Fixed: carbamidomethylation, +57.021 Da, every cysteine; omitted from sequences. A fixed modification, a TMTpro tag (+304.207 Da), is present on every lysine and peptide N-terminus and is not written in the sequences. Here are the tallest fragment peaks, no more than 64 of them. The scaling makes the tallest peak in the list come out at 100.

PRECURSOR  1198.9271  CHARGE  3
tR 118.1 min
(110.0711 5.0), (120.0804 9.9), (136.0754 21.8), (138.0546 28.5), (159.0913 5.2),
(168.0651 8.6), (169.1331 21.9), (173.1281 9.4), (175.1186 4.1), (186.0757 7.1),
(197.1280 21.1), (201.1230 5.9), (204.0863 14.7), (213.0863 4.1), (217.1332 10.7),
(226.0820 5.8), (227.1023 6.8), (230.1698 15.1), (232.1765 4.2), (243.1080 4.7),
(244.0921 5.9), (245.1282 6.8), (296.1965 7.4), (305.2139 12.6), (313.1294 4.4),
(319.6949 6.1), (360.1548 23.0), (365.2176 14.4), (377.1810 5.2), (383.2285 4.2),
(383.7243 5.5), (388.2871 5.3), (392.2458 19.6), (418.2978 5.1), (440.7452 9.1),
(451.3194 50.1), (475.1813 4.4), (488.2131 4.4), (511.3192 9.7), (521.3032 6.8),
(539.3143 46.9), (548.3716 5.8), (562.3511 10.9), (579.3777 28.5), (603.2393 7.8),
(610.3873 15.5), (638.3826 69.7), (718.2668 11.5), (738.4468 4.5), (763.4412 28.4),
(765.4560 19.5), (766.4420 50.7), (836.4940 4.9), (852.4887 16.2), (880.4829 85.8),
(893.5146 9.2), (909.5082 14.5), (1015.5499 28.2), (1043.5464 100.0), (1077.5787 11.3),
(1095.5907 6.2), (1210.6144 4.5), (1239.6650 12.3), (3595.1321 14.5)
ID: SFVQNYPVVSIEDPFDQDDW(+15.99)GAWQK
Probability: 65%
Other contenders: none in contention
Precursor neutral mass: 3593.759 Da
Peak assignments:
120.0804: immonium F
136.0754: immonium Y
159.0913: immonium W
169.1331: int(PV-CO)
173.1281: int(SI-CO)
197.1280: int(PV)
201.1230: int(SI)
213.0863: int(DP)
217.1332: int(PF-CO)
243.1080: int(QN)
244.0921: int(DQ)
245.1282: int(PF)
296.1965: int(PVV)
305.2139: cleaved tag
360.1548: int(DPF)
383.2285: y3^2
392.2458: b1
451.3194: y1
475.1813: int(DPFD)
488.2131: int(PFDQ)
511.3192: a2
521.3032: b2-H2O
539.3143: b2
562.3511: y2-NH3
579.3777: y2
603.2393: int(PFDQD)
610.3873: a3
638.3826: b3
718.2668: int(PFDQDD)
738.4468: a4
765.4560: y3
766.4420: b4
836.4940: y4
852.4887: a5
880.4829: b5
893.5146: y5
1015.5499: a6
1043.5464: b6
1095.5907: y6
1210.6144: y7
1239.6650: b8

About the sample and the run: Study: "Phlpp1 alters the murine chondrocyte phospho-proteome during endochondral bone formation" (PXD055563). This sample is of Mus musculus origin. Digestion enzyme: trypsin. Measurements were performed with Orbitrap Fusion Lumos as the instrument.